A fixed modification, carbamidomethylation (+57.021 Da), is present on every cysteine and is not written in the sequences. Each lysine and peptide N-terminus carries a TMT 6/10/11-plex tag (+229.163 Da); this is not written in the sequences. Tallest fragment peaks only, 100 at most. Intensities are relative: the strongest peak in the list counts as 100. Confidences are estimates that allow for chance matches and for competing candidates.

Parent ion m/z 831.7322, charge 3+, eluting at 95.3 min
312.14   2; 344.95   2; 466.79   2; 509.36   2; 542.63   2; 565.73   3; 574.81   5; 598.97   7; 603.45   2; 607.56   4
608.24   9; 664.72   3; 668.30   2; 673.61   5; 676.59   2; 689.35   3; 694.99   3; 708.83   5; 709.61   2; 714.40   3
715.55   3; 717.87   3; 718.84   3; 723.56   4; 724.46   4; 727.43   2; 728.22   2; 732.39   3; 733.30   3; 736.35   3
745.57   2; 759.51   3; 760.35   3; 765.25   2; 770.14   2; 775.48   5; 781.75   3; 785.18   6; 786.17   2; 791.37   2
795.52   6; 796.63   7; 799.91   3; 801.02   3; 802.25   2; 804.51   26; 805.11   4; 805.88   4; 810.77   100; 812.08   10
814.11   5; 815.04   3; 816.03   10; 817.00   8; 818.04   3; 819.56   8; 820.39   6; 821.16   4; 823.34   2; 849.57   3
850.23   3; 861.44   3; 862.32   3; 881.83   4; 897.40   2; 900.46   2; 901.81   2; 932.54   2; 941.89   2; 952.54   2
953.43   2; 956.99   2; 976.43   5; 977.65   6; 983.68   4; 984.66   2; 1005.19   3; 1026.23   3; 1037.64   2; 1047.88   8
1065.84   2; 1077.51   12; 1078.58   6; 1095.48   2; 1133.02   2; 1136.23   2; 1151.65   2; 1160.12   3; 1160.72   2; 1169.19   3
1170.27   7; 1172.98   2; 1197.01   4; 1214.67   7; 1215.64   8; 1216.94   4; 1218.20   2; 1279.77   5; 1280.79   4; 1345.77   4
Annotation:
603.45	y5
732.39	y6
861.44	y7
976.43	y8
1077.51	y9
1214.67	y10
608.24	y10++
1345.77	y11
819.56	b6
1279.77	b10
1078.58	y9 isotope
1280.79	b10 isotope
Likeliest peptide: GQGM[+15.9949]SILDTMHTDEETVVER - 99%
Modifications: oxidation on M4; Molecular formula: C99[13C]4H170N27[15N]O39S2; Calculated monoisotopic mass: 2492.1726 Da; From protein: Uncharacterized protein (PAPYR_4804, A0ABQ8UJ80); Position in protein: 66-85; Neutral mass: 2492.175 Da

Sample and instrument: Sample species: Paratrimastix pyriformis. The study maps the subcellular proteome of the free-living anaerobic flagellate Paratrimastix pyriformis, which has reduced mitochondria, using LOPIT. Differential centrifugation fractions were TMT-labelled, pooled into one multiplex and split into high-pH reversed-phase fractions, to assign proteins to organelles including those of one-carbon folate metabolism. Sample details: material: cells; tmt channels: differential centrifugation subcellular fractions (LOPIT). Protease used: trypsin. Instrument: Orbitrap Fusion; fragmentation: CID. Expect fragment mass errors of up to 0.5 m/z.